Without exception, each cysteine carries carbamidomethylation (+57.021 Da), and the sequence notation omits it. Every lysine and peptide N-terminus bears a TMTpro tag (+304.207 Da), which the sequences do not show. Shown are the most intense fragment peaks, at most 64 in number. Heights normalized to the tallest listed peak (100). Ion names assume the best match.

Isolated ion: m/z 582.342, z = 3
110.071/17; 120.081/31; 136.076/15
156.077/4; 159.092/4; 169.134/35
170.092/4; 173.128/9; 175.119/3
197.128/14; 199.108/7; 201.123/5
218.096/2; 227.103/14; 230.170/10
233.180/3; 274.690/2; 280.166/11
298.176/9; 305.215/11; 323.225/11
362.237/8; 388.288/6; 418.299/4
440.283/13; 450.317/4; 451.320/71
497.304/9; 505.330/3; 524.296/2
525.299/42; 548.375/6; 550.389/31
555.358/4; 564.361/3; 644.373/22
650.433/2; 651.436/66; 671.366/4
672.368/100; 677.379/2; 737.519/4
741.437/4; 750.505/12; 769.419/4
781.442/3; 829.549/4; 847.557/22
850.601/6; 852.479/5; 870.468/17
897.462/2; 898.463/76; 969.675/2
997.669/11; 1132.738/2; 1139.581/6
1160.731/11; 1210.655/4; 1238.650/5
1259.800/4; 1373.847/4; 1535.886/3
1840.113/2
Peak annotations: [(120.081, "imm. F"), (136.076, "imm. Y"), (169.134, "int. PV-CO"), (173.128, "int. VT-CO"), (197.128, "int. PV"), (199.108, "int. PE-CO"), (201.123, "int. VT"), (227.103, "int. PE"), (280.166, "int. PVT-H2O"), (298.176, "int. PVT"), (305.215, "whole tag"), (362.237, "b1"), (451.320, "y1"), (497.304, "a2"), (525.299, "b2"), (550.389, "y2"), (644.373, "a3"), (651.436, "y3"), (672.368, "b3"), (750.505, "y4"), (769.419, "b4"), (829.549, "y5-H2O"), (847.557, "y5"), (870.468, "a5"), (898.463, "b5")]
Hits:
1. GYFPEPVTVK [0.99]
PTMs: only the fixed ones; Calculated mass: 1744.0057 Da; Matched intensity: 77%; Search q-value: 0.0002; Source protein: Ig gamma-2C chain C region (P20762); Species: Rattus norvegicus; Observed mass: 1744.004 Da; Order taken from the database: none

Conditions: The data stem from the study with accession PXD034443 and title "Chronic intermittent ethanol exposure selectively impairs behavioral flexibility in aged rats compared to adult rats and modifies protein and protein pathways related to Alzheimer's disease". This one is from Rattus norvegicus. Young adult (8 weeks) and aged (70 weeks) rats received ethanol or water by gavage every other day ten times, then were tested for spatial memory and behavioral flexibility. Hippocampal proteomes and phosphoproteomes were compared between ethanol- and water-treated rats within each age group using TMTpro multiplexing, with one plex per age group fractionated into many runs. Recorded for this sample: material: hippocampus; time: young adult (8 weeks old at start); tmt mix: ethanol gavage and water gavage rats; fraction: 8. Digest: trypsin. Note that the instrument was Q Exactive HF.